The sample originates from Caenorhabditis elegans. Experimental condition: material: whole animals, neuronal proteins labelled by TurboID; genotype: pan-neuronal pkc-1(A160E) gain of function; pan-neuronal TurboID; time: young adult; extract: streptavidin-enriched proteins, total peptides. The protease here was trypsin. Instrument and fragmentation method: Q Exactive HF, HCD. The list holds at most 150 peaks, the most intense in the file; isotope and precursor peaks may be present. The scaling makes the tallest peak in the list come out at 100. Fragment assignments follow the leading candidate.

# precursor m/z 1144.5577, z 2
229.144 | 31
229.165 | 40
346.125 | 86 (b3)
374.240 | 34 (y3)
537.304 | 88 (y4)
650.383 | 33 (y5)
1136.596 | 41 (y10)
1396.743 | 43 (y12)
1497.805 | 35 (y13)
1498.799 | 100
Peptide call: TEDMSNLTFLNDASVLYNLK
How sure: good
Modified residues: none; Elemental formula: C100H158N24O35S; Species: Caenorhabditis elegans; Precursor neutral mass: 2287.101 Da; Stretches of unproven order: T1-D3, M4-L7, F9-L10, N11-V15, N18-K20